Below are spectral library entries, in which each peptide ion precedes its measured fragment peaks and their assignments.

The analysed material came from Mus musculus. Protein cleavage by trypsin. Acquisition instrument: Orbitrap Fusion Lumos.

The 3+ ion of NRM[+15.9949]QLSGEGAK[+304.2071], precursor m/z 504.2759
110.071 9
112.087 6 Imm-R-NH3
116.070 4
145.060 5
154.086 6
158.092 7
175.118 37
187.071 14
212.103 4
218.109 8
230.170 14
232.176 7
244.092 6 internal GEG
248.193 4
271.150 7 b2
272.171 24
289.161 22
305.214 22 intact tag
323.224 5
388.287 15
418.186 6 b3
423.916 4
426.245 11
435.213 6
451.319 86 y1
454.251 4
461.303 4
482.247 7 b4-CH4SO
482.292 4
488.273 5
522.356 16 y2
546.244 25 b4
567.335 8
579.377 45 y3
584.276 7
595.328 6 b5-CH4SO
602.288 100
611.849 4
631.333 9 a5
652.339 15
659.327 8 b5
675.359 9
682.361 6 b6-CH4SO
728.349 4 b6-H2O
739.381 11 b7-CH4SO
746.360 8 b6
748.428 7
754.446 11
765.442 11 y5
803.379 11 b7
840.426 7
846.443 4
847.442 11
850.450 9
868.426 9 b8-CH4SO
909.563 29
925.444 5 b9-CH4SO
1188.573 5
1190.578 10
1196.590 7
1198.607 6
1200.610 11
1297.729 5
1350.709 18
Certainty: 90%

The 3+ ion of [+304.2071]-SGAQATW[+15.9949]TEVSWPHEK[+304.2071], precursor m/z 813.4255
110.071 11 Imm-H
159.091 53 Imm-W
166.061 9
175.087 68
207.124 10 internal PH-CO
230.170 26
231.097 11 internal TE
232.177 6
233.180 14
235.119 39 internal PH
267.109 5 internal HE
276.134 5 internal TW[+15.9949]-CO
286.118 28 internal TW[+15.9949]-H2O
304.129 15 internal TW[+15.9949]
305.214 25 intact tag
364.161 8 internal PHE
387.166 13
388.288 14
392.247 11 b1
433.273 9
449.267 10 b2
451.319 92 y1
520.305 31 b3
562.351 9 y2-H2O
564.404 15
580.362 86 y2
620.367 7 a4
648.363 62 b4
653.338 6
657.347 7
691.406 7 a5
693.444 8
717.421 100 y3
719.400 78 b5
727.406 20
776.420 9
780.477 22
796.463 10 y4-H2O
802.437 60 b6-H2O
820.449 10 b6
893.560 8
980.601 22
1000.552 9 y5
1004.511 32 b7-H2O
1022.520 23 b7
1079.546 6
1087.552 10
1087.581 19 y6
1105.557 14 b8-H2O
1123.568 21 b8
1234.600 14 b9-H2O
1252.608 21 b9
1272.708 10
1351.677 13 b10
1373.754 10
1420.697 13 b11-H2O
1438.711 10 b11
1444.792 9
1465.670 5
1527.831 10
1545.840 10
1639.889 80
1875.994 6
2278.242 9
Certainty: 90%